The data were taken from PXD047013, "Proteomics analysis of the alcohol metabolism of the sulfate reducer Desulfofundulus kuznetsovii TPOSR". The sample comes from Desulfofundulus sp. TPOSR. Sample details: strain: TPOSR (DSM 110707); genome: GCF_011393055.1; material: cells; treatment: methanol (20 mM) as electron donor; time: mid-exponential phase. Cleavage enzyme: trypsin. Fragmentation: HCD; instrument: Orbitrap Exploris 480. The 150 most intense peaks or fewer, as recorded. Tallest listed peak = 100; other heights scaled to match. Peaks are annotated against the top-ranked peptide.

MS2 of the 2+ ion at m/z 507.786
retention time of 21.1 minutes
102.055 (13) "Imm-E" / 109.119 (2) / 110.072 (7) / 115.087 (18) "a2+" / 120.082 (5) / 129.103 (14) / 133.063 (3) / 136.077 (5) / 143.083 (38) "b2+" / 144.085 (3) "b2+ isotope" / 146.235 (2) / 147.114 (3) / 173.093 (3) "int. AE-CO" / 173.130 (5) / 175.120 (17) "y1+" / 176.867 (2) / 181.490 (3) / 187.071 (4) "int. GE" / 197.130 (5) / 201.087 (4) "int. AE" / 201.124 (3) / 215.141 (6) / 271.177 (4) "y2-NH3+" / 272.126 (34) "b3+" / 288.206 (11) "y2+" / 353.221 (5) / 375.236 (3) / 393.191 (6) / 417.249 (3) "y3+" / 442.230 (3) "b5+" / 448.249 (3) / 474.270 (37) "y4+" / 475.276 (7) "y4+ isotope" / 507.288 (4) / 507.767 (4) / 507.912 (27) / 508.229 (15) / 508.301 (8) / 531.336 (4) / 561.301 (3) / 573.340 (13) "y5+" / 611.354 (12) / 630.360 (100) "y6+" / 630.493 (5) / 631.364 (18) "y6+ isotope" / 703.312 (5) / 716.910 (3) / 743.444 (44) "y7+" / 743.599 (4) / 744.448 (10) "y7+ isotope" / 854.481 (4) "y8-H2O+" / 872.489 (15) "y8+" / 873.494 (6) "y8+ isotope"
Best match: AAELGVGEIR (firm, 99%)
Molecular formula: C43H75N13O15 | Calculated mass: 1013.5506 Da | Cleavages seen: 8 of 9 | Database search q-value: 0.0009 | From protein: NAD(P)-dependent iron-only hydrogenase catalytic subunit (SAMN02745219_01250, A0A1M6EME0) | Protein positions: 115-124 | Measured neutral mass: 1013.557 Da